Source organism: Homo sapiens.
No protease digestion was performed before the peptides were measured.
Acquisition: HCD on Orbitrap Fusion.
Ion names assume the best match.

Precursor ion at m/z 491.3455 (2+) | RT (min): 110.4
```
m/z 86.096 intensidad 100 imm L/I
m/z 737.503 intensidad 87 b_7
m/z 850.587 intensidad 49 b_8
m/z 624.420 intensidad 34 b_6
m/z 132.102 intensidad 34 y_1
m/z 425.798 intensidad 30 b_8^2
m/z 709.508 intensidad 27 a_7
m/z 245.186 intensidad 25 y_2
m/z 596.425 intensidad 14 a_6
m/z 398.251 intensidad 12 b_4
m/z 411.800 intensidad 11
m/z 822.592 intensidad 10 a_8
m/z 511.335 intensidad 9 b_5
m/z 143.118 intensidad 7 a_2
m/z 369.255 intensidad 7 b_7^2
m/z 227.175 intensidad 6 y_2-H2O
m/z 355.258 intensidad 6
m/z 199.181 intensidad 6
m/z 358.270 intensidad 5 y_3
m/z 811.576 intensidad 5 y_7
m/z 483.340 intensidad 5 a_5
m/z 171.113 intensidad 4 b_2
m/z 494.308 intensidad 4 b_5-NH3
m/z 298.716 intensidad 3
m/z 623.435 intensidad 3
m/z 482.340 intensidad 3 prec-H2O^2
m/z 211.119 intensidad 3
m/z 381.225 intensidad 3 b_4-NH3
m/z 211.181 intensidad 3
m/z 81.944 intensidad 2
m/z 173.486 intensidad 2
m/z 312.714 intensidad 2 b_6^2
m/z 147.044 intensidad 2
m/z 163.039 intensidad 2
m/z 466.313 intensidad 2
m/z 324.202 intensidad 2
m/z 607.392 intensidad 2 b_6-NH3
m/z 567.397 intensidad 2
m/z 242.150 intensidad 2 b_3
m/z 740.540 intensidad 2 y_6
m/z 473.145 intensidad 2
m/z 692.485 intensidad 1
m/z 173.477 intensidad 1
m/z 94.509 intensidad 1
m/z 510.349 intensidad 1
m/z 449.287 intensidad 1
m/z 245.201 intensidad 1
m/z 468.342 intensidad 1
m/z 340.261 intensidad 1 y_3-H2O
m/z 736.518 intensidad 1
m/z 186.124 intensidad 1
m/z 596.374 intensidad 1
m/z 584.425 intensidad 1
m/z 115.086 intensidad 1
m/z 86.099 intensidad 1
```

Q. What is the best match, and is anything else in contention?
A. GLARLLLLL
Confidence: confident
Runners-up: none found

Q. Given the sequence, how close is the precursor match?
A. We calculate m/z 491.3446, so the error is +1.8 ppm.

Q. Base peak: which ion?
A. m/z 86.096 is assigned as imm L/I, that is, the immonium ion of leucine or isoleucine.